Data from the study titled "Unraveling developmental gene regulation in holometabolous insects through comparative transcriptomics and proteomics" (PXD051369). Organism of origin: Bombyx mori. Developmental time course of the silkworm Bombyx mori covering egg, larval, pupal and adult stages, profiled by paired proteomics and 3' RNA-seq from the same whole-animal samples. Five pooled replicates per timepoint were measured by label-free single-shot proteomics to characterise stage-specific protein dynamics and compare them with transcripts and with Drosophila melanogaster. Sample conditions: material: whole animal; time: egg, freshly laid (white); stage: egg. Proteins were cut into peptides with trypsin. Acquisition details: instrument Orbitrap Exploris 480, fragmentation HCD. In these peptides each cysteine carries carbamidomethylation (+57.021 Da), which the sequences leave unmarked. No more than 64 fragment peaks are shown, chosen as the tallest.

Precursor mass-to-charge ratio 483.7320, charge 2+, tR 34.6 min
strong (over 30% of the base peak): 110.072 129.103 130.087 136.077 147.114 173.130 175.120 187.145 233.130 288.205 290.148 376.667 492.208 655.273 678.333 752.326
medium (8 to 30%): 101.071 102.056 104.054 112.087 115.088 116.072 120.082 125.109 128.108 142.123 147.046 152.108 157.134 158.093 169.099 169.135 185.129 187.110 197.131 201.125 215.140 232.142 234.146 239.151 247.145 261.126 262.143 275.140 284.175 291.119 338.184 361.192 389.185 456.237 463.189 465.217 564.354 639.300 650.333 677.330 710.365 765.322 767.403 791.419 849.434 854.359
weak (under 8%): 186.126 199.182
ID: LTPYSDDR
Match probability: 98%
Mods: none
Elemental formula: C41H63N11O16
Calculated monoisotopic mass: 965.4454 Da
Error: +4.2 ppm
Intensity explained: 39%
Bonds covered: 5 of 7
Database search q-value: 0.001
Source protein: tyrosinase (A0A8R2R5Q3)
Taxon: Bombyx mori
Peak labels: 112.087: R-NH3 immonium, 136.077: Y immonium, 158.093: y1-NH3, 175.120: y1, 187.145: a2, 197.131: b2-H2O, 215.140: b2, 290.148: y2, 376.667: y6++, 463.189: int. PYSD, 492.208: y4, 655.273: y5, 752.326: y6